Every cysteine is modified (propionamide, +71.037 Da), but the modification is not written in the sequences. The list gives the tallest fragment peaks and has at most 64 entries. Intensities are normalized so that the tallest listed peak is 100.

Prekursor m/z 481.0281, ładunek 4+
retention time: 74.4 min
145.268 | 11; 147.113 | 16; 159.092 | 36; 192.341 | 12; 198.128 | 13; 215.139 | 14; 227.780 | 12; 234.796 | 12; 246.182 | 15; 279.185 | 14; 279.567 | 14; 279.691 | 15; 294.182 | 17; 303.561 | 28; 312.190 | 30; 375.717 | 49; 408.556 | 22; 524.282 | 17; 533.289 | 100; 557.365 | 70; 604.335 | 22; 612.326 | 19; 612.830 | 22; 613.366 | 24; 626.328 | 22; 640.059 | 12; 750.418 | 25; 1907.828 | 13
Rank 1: TRELIHISDWLPTLVK, 90%
Modifications: none; Mass error: +0.0 ppm; Explained intensity: 66%; Cleavages seen: 7 of 15; Protein: ARSB protein (ARSB, A6QLZ3); Location: 344-359
Marked peaks:
  533.289 b9(2+)
  557.365 y5
  375.717 b6(2+)
  159.092 immonium W
  312.190 internal-LPT
  750.418 b6
  613.366 b5
  626.328 b10(2+)
  294.182 internal-LPT-18
  524.282 b9-18(2+)
  147.113 y1
  246.182 y2
  215.139 internal-TL
  279.185 y5(2+)

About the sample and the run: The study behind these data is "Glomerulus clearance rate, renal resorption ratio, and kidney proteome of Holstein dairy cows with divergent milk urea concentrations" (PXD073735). The origin of the sample is Bos taurus. Experimental condition: strain: German Holstein; material: kidney cortex and medulla; medium: total mixed ration, 15% crude protein. The digesting enzyme was trypsin. MS used: Q Exactive HF.